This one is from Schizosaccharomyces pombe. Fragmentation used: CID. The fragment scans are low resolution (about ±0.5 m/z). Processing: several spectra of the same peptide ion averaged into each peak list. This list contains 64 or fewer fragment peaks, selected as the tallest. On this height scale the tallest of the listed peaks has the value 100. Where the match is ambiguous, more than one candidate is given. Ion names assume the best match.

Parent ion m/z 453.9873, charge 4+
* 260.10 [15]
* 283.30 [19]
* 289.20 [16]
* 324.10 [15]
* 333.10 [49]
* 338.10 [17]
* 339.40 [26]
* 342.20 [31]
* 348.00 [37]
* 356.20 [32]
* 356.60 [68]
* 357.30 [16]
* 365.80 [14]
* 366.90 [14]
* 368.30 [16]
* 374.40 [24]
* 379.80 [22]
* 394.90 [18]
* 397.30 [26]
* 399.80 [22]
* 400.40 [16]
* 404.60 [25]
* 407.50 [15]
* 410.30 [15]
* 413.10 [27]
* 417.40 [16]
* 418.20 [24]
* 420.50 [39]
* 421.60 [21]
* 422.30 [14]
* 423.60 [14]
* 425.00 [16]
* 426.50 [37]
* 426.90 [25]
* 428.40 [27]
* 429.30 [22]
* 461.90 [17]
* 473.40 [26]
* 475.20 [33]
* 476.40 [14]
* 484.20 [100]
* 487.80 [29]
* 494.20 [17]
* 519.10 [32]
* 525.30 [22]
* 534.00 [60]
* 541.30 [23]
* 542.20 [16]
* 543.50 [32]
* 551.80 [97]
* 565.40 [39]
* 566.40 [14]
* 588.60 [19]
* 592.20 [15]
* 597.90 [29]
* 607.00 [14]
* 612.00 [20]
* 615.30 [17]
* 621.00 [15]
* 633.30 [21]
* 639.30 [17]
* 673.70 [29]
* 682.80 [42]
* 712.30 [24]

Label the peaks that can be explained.
333.10 is y3+ | 374.40 is y8++ | 420.50 is b7++ | 484.20 is b8++ | 487.80 is y10++ | 519.10 is y5+ | 534.00 is b9++ | 633.30 is y7+

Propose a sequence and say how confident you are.
KAHLM[Oxidation]EIQVNGGSVADK, very likely, 95%

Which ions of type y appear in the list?
y3, y5, y7, y8 and y10.

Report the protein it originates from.
Large ribosomal subunit protein uL3A (rpl301, P40372), residues 175 to 191 (other genes whose proteins hold it: 1).